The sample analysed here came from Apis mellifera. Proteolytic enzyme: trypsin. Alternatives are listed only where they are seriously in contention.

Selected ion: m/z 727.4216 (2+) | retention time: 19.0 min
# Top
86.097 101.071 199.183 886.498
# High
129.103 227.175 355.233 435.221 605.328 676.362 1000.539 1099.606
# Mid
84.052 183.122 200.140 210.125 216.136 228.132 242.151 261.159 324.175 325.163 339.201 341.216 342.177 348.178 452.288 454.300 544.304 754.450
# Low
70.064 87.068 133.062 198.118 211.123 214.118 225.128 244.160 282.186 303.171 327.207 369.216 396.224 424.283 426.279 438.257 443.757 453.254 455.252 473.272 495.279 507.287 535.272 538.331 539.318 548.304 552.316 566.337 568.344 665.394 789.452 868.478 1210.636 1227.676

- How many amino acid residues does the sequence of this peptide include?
  It has 14 residues.

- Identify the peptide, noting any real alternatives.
  1. LLQVNPIAGISSKN (confidence 99%)

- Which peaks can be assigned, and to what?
  - 70.064: immonium P
- 86.097: immonium L/I
- 101.071: immonium Q
- 133.062: y1
- 199.183: a2
- 200.140: internal QV-CO
- 214.118: internal VN
- 216.136: internal SK
- 227.175: b2
- 228.132: internal QV
- 242.151: internal LQ
- 261.159: y2
- 282.186: internal PIA
- 303.171: internal SSK
- 339.201: internal PIAG
- 341.216: internal LQV
- 342.177: internal QVN
- 348.178: y3
- 355.233: b3
- 396.224: internal NPIA
- 435.221: y4
- 443.757: y9++
- 452.288: internal PIAGI
- 454.300: b4
- 539.318: internal PIAGIS
- 548.304: y5
- 568.344: b5
- 605.328: y6
- 665.394: b6
- 676.362: y7
- 789.452: y8
- 868.478: y9-H2O
- 886.498: y9
- 1000.539: y10
- 1099.606: y11
- 1210.636: y12-NH3
- 1227.676: y12

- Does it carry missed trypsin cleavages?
  missed=1; after K13.

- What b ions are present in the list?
  b2, b3, b4, b5 and b6.

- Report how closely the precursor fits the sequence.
  The computed m/z is 727.4223; the error is therefore -0.9 ppm.

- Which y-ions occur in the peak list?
  y1, y2, y3, y4, y5, y6, y7, y8, y9, y10, y11 and y12.